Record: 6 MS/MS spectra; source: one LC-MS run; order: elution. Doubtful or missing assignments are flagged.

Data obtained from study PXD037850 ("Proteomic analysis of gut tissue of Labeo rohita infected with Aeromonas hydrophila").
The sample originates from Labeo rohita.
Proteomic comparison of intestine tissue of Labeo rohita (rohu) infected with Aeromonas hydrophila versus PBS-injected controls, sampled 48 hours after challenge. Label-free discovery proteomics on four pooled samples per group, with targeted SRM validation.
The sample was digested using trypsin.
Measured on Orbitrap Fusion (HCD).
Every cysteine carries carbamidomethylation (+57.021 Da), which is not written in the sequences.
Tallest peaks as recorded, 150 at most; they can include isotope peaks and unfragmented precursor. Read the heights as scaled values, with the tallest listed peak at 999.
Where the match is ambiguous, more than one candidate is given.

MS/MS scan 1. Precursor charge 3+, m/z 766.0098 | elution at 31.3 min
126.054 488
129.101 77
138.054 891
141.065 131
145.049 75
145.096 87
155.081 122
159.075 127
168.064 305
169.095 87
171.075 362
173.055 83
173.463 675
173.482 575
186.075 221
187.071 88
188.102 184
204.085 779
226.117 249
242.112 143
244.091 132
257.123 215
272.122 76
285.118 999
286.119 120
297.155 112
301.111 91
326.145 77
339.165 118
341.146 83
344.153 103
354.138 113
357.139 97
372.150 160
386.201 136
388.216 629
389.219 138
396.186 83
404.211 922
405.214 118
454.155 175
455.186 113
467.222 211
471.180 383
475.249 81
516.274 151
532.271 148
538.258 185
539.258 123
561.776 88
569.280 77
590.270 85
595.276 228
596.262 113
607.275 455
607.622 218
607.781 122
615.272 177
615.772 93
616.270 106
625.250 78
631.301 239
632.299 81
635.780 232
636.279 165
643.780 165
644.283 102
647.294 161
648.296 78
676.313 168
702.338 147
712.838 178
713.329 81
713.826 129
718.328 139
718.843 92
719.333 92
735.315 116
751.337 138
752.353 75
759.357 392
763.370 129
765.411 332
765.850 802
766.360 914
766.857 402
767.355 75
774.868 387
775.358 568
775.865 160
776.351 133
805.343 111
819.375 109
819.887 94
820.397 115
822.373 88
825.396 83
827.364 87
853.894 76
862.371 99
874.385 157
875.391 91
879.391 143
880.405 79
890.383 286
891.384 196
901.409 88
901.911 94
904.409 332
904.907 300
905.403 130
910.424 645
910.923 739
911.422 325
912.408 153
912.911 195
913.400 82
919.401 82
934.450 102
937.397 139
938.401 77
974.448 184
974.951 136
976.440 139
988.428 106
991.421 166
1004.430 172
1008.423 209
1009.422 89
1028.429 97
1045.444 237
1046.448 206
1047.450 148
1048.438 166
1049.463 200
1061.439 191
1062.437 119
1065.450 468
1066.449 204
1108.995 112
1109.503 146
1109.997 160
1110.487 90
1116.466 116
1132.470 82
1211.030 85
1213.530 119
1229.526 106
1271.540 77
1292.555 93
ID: no peptide assigned

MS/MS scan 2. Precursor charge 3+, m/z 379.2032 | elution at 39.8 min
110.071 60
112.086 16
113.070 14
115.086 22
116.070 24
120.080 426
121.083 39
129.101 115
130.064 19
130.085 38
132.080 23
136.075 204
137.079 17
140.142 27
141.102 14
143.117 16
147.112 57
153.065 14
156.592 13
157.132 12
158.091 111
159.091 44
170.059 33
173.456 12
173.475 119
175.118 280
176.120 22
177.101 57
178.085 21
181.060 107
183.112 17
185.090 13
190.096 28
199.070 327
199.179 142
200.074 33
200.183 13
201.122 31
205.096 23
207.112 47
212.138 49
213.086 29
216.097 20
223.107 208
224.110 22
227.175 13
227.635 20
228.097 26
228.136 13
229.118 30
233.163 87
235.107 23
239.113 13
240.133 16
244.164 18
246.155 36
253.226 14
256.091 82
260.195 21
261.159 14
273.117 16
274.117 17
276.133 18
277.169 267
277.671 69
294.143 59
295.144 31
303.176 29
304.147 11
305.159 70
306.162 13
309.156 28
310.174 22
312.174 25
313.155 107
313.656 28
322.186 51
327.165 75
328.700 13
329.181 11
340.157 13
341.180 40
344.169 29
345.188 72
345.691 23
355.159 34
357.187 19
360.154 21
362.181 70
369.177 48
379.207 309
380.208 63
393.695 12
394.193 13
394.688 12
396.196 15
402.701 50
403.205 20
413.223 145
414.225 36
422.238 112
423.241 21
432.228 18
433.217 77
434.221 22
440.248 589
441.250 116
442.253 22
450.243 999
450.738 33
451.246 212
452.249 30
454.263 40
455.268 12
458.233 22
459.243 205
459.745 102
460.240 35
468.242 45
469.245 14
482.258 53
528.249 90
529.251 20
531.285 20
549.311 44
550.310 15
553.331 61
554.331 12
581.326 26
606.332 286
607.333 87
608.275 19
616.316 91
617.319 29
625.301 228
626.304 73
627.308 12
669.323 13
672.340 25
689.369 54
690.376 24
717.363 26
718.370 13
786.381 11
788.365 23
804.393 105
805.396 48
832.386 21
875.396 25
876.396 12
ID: AGQRDAPPPAR (confidence 0.35)
Fragment annotation: 175.118 [y1]; 413.223 [b4]; 158.091 [y1-NH3]; 528.249 [b5]; 207.112 [b4²⁺]; 246.155 [y2]; 414.225 [b4+i]; 176.120 [y1+i]; 529.251 [b5+i]; 112.086 [immonium R-NH3]; 396.196 [b4-NH3]; 340.157 [b7-NH3²⁺]; 239.113 [b3-H2O]

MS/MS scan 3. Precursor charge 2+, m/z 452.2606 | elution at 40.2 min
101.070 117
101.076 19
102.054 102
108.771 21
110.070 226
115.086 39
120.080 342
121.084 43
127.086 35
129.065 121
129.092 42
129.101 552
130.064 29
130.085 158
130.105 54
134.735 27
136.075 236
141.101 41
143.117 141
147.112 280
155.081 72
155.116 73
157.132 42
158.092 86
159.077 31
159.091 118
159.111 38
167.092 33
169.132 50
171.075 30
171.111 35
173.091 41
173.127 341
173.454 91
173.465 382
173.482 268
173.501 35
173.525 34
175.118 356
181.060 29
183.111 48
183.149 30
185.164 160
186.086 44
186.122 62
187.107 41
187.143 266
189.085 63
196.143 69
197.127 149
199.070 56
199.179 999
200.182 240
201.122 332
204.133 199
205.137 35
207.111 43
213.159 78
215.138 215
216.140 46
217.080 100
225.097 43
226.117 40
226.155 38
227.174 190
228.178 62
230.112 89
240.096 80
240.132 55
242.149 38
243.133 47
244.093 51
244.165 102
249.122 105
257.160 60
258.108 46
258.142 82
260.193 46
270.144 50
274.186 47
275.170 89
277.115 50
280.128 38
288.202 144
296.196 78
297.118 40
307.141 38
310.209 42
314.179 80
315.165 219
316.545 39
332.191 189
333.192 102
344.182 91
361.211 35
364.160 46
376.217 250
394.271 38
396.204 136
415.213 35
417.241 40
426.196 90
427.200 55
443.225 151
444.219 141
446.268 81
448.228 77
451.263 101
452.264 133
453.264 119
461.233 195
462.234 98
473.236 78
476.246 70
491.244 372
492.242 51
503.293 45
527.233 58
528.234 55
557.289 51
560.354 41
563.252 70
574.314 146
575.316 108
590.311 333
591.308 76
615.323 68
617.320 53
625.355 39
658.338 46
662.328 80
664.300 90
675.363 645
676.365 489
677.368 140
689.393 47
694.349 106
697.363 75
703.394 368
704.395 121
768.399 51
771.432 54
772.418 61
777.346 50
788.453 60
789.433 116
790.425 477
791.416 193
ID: LSLVDTQK (confidence 0.99)
Calculated monoisotopic mass: 902.5073 Da; Precursor error: -0.7 ppm
Fragment annotation: 129.101 [y1-H2O]; 790.425 [y7]; 491.244 [y4]; 703.394 [y6]; 173.127 [a2]; 590.311 [y5]; 201.122 [b2]; 147.112 [y1]; 376.217 [y3]; 130.085 [y1-NH3]; 704.395 [y6+i]; 101.070 [immonium Q]; 275.170 [y2]; 258.142 [y2-NH3]; 296.196 [b3-H2O]; 473.236 [y4-H2O]; 772.418 [y7-H2O]; 257.160 [y2-H2O]; 130.105 [y1-H2O+i]; 183.111 [b2-H2O]; 415.213 [SLVD internal]
Probable co-eluting peptide: LITLEQGK [z=2] - 204.133 [y2]; 227.174 [b2]; 332.191 [y3]; 461.233 [y4]; 574.314 [y5]; 675.363 [y6]

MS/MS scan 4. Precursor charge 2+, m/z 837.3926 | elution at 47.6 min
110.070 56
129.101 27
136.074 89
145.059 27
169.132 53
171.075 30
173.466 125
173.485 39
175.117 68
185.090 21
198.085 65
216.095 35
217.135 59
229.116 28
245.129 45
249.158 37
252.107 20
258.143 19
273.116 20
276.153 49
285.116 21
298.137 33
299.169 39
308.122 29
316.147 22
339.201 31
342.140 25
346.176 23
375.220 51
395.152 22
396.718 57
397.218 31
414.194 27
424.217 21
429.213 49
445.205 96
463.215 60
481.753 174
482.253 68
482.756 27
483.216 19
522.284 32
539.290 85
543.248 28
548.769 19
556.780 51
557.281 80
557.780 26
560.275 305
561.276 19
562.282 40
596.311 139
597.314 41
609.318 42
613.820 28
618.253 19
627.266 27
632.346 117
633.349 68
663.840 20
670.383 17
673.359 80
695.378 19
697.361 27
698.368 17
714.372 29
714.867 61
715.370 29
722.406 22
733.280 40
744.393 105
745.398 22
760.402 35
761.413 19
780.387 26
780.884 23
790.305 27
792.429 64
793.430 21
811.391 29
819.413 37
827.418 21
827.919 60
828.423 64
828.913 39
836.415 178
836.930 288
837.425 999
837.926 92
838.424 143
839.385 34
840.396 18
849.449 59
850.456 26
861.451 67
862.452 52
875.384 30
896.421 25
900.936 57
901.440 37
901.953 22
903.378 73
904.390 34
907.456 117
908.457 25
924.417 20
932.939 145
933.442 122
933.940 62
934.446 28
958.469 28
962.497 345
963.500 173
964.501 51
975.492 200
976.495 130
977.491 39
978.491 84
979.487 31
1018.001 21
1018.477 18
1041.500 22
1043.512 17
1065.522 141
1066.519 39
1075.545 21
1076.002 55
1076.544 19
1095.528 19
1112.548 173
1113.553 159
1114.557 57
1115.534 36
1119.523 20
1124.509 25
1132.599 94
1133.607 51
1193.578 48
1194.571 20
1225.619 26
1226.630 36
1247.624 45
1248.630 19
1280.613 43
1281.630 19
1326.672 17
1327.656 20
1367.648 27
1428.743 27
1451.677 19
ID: no confident match

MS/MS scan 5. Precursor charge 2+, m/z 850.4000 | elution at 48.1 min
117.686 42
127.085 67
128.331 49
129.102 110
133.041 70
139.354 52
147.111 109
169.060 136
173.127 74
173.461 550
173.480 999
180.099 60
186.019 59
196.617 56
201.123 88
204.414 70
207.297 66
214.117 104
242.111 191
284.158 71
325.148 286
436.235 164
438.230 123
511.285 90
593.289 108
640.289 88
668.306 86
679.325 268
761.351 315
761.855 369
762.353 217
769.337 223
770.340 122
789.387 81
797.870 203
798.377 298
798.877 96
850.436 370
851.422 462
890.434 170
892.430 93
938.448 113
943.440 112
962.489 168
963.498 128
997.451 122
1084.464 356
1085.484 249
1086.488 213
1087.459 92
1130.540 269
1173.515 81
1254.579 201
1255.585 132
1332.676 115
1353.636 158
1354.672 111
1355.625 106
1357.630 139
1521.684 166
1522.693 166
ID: unidentified

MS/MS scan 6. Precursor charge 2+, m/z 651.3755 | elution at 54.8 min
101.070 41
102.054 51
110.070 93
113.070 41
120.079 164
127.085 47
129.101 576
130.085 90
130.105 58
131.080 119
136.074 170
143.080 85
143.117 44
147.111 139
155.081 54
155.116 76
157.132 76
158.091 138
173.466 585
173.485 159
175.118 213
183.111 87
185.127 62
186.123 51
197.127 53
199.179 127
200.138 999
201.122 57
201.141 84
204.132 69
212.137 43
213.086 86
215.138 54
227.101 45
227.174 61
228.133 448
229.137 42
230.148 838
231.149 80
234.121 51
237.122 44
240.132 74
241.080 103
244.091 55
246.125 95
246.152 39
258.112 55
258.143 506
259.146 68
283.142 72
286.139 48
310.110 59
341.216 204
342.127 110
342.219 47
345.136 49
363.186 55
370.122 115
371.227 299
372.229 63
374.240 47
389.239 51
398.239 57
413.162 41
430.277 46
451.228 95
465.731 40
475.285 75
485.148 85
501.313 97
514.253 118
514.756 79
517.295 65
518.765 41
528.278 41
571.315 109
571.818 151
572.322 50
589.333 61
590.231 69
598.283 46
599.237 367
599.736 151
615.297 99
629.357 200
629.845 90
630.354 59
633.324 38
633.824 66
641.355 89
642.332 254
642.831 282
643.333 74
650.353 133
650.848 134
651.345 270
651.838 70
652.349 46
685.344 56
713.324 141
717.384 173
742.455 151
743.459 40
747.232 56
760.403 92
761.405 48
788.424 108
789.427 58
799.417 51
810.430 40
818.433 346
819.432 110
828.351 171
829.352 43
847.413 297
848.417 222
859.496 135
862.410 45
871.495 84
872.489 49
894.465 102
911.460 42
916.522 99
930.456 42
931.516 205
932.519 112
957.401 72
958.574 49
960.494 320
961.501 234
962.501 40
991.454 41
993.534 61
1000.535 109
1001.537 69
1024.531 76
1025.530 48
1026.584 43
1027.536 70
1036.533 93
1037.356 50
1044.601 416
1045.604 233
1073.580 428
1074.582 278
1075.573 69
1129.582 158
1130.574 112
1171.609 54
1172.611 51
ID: EKILPGFWVGR (confidence 0.35)
Fragment annotation: 230.148 [a2]; 258.143 [b2]; 1044.601 [y9]; 818.433 [y7]; 371.227 [b3]; 1045.604 [y9+i]; 175.118 [y1]; 931.516 [y8]; 120.079 [immonium F]; 158.091 [y1-NH3]; 932.519 [y8+i]; 819.432 [y7+i]; 231.149 [a2+i]; 240.132 [b2-H2O]; 259.146 [b2+i]; 517.295 [y4]; 372.229 [b3+i]; 102.054 [a1]